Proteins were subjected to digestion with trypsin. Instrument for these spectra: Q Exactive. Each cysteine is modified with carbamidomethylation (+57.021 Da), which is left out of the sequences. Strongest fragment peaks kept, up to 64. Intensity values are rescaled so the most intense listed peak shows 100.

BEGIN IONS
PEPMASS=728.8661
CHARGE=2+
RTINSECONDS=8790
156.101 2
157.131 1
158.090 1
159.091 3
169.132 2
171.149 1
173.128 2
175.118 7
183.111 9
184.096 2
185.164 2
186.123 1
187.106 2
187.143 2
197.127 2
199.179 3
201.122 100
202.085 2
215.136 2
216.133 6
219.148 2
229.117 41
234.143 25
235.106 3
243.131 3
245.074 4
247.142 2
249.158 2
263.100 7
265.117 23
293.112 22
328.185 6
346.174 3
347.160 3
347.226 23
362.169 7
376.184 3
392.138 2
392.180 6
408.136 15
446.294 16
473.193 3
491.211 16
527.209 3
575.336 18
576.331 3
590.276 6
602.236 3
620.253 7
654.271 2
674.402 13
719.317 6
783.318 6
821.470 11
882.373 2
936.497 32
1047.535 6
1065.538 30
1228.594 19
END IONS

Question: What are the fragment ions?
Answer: 234.143 (y_2+ +SK); 347.226 (y_3+ +L); 446.294 (y_4+ +V); 575.336 (y_5+ +E); 674.402 (y_6+ +V); 821.470 (y_7+ +F); 936.497 (y_8+ +D); 1065.538 (y_9+ +E); 1228.594 (y_10+ +Y); 229.117 (b_2+ +DL); 392.180 (b_3+ +Y); 783.318 (b_6+ +EDF); 882.373 (b_7+ +V); 216.133 (y_2-H2O+); 1047.535 (y_9-H2O+); 201.122 (a_2+); 219.148 (internal FV-CO); 235.106 (internal DF-CO); 245.074 (internal ED); 247.142 (internal FV); 263.100 (internal DF); 265.117 (internal YE-CO); 293.112 (internal YE); 328.185 (internal VEV); 362.169 (internal DFV); 376.184 (internal FVE); 408.136 (internal YED); 491.211 (internal EDFV)

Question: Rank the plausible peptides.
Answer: DLYEDFVEVLSK
Chance of being right: 0.99

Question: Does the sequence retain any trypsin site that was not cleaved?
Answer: The peptide contains none.

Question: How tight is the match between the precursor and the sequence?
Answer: The calculated m/z equals 728.8639; accordingly, the error equals +3.0 ppm.

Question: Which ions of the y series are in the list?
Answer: y2, y3, y4, y5, y6, y7, y8, y9 and y10.